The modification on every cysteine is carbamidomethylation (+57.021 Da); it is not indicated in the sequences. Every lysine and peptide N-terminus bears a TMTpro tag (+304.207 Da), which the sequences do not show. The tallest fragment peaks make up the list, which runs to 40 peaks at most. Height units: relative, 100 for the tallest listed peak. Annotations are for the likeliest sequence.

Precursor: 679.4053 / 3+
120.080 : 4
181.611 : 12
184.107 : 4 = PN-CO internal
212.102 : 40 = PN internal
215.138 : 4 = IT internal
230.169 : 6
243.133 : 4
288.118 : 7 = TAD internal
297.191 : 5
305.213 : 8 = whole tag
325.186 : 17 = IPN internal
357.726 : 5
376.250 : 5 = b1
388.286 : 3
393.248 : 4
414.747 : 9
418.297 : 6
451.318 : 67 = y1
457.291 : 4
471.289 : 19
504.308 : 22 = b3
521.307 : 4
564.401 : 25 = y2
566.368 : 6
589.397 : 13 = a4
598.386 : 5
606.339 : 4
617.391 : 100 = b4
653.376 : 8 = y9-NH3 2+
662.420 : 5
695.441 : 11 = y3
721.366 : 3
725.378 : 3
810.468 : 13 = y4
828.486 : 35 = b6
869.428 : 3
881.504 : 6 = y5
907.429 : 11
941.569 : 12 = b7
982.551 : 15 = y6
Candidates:
  AAGIPNLITADMIK (confidence 99%)
Modifications: only the fixed ones
Formula: C79[13C]14H160N18[15N]4O25S
Precursor error: -2.8 ppm
Backbone bonds with an ion: 11 of 13
Precursor neutral mass: 2035.194 Da
Cleavage: one end was not made by the enzyme
Stretches of unproven order: A2-G3, P5-N6

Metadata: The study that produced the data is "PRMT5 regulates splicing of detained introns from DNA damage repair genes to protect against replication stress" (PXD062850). Source organism: Homo sapiens. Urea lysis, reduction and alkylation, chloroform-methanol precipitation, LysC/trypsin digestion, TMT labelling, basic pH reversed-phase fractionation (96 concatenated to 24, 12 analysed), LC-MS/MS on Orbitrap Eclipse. Digestion of the proteins employed trypsin. Run on Orbitrap Eclipse, fragmented with HCD.